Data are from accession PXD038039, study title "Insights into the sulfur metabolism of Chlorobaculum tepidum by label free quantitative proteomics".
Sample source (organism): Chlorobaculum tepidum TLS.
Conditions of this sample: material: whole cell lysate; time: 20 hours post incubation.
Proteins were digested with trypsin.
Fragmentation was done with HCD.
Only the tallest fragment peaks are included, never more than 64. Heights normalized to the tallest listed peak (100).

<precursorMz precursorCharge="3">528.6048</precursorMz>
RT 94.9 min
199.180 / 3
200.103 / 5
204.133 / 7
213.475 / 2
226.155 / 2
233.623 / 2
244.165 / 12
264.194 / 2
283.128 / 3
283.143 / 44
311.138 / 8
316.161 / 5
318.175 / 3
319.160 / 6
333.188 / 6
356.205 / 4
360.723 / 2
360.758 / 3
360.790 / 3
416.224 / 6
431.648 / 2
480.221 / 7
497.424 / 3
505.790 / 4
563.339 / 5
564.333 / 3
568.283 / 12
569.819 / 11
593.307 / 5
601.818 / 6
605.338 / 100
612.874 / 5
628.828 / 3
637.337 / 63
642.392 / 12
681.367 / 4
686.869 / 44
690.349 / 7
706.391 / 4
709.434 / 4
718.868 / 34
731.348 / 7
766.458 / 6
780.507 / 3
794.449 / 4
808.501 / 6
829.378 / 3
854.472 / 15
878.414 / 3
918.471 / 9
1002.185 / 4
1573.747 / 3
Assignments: 333.19 is y(3), 480.22 is y(4), 593.31 is y(5), 706.39 is y(6), 918.47 is y(8), 601.82 is y(10) 2+, 637.34 is y(11) 2+, 718.87 is y(12) 2+, 311.14 is b(2), 878.41 is b(7), 316.16 is y(3)-NH3, 416.22 is y(4)-CH4SO, 642.39 is y(6)-CH4SO, 854.47 is y(8)-CH4SO, 569.82 is y(10)-CH4SO 2+, 605.34 is y(11)-CH4SO 2+, 628.83 is y(11)-NH3 2+, 686.87 is y(12)-CH4SO 2+, 283.14 is a(2), 356.21 is internal AQR
Shortlist:
- FYAQRPDLIM(ox)TGR (99%)
PTMs: oxidation on M10 | Monoisotopic mass: 1582.7926 Da | Explained intensity: 73% | Backbone bonds with an ion: 8 of 12 | From protein: Glutamine synthetase (glnA, Q8KCK4) | Order taken from the database: Q4-R5, P6-D7, T11-R13